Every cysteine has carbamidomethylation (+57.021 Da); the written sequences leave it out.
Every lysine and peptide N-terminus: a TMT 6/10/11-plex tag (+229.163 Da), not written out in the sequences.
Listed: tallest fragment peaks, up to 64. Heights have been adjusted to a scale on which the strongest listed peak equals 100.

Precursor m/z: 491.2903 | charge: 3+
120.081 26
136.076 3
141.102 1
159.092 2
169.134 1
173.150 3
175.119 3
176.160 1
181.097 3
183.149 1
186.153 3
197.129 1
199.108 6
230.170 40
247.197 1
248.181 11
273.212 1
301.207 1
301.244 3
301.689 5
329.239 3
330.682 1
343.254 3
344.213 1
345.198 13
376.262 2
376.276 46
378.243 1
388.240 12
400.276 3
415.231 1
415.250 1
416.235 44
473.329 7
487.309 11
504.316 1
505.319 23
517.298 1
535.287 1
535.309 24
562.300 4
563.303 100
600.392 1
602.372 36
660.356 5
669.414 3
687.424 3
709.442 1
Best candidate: DAFPPLPEK 99%
Modified residues: only the fixed ones; Calculated mass: 1470.8488 Da; Error: +0.2 ppm; Explained intensity: 82%; Cleavages seen: 7 of 8
Fragment assignments:
imm. F: 120.081
intact tag: 230.170
y_3^2: 301.689
b_1: 345.198
y_1: 376.276
a_2: 388.240
b_2: 416.235
y_2-18: 487.309
y_2: 505.319
a_3: 535.309
b_3: 563.303
y_3: 602.372
b_4: 660.356

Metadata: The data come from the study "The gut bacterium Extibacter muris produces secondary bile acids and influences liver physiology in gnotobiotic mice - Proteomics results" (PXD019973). Species: Mus musculus. The sample: material: liver. Protease: trypsin. Which instrument? Q Exactive HF.